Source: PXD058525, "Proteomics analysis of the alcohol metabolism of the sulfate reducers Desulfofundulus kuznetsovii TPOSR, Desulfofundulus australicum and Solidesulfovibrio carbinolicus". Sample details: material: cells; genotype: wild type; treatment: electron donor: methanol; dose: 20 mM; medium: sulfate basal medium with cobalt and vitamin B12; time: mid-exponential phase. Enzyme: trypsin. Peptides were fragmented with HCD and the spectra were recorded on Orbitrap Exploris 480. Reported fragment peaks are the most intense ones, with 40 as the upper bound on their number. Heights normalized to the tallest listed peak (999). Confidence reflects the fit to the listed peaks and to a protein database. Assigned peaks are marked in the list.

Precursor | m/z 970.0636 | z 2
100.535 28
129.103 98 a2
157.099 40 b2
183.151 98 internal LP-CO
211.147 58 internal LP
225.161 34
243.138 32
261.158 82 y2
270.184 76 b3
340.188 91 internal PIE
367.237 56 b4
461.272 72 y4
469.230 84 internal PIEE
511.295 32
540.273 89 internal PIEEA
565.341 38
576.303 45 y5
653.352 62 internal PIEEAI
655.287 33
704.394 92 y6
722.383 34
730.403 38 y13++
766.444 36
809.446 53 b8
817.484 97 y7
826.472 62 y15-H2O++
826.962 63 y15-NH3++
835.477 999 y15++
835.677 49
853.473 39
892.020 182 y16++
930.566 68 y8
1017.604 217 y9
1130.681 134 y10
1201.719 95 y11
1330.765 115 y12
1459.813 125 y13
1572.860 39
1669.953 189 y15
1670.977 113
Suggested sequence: GVLPIEEAISLLKDSINK
Assignment confidence: 99%
PTMs: none | Elemental formula: C87H151N21O28 | Calculated mass: 1938.1037 Da | Intensity explained: 87% | Bonds covered: 14 of 17 | Protein: Pyruvate:ferredoxin oxidoreductase (nifJ, A0A4P6HK05) | Location: 572-589 | Order not fixed by the main ion series: G1-V2, S15-I16, N17-K18